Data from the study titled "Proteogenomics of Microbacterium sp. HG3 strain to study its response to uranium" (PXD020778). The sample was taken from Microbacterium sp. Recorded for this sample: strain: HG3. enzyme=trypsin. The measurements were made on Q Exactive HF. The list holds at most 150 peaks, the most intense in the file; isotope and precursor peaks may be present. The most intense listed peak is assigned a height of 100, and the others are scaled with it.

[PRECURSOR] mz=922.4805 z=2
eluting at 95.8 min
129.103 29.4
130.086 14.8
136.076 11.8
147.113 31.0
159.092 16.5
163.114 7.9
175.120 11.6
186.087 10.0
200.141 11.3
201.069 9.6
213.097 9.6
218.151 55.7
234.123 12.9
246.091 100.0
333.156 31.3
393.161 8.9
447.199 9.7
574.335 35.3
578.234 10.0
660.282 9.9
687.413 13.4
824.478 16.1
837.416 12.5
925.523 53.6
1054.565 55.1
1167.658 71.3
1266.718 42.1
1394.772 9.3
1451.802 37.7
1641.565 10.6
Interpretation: MNFGQVLETHLGWIAK [almost certain, 99%]
Modified residues: none
Cleavages seen: 12 of 15
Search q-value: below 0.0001
Order not fixed by the main ion series: M1-N2, G12-I14
Assignments:
246.091  b(2)
1167.658  y(10)
218.151  y(2)
1054.565  y(9)
925.523  y(8)
1266.718  y(11)
1451.802  y(13)
574.335  y(5)
333.156  int FGQ
147.113  y(1)
129.103  y(1)-18
159.092  immonium W
824.478  y(7)
130.086  y(1)-17
687.413  y(6)
200.141  y(2)-18
186.087  int GQ
578.234  b(5)
660.282  b(6)-17
447.199  int NFGQ
1394.772  y(12)
393.161  b(3)